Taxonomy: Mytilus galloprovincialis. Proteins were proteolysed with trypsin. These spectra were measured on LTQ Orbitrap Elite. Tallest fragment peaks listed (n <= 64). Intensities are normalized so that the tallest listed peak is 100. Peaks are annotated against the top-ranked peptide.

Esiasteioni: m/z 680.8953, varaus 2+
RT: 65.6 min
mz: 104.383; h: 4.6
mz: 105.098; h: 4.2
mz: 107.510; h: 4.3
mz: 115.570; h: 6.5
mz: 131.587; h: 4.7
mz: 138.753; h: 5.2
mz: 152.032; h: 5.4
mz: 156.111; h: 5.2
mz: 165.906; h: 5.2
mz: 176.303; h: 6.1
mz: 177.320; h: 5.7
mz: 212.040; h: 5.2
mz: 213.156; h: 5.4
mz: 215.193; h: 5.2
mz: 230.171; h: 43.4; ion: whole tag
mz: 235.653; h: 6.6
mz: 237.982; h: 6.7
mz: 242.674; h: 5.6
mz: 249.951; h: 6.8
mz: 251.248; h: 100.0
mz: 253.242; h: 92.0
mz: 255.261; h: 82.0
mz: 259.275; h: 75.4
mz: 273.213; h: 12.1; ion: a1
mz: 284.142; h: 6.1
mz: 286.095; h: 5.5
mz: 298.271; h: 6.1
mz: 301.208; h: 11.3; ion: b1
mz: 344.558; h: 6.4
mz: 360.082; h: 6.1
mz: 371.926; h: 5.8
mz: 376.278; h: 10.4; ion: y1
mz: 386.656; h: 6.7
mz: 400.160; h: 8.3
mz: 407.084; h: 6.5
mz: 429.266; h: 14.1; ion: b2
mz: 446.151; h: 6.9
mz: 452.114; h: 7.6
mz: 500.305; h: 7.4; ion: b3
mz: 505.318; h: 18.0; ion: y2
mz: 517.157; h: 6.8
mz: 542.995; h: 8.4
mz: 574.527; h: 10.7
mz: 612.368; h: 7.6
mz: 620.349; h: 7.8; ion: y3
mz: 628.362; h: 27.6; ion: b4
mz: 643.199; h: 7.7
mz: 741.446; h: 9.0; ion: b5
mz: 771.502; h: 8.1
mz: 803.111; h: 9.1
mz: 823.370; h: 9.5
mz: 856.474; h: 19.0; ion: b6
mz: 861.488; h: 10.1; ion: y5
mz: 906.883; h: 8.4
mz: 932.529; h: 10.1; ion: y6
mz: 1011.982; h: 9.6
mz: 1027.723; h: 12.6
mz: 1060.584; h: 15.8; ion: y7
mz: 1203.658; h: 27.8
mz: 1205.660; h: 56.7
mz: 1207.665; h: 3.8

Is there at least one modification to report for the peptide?
The answer is yes: a TMT 6/10/11-plex tag on the N-terminus and a TMT 6/10/11-plex tag on K8.

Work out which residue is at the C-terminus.
Lysine [K].

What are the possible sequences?
(tmt)-AQAQLDEK(tmt)
Posterior probability: 99%

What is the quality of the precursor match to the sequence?
The error is -0.2 ppm relative to the theoretical m/z of 680.8955.

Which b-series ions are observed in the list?
b1, b2, b3, b4, b5 and b6.

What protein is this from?
Dynein heavy chain, axonemal (MGAL_10B085544, A0A8B6FT09), residues 3456 to 3463; the same sequence is also encoded elsewhere (other genes: 1).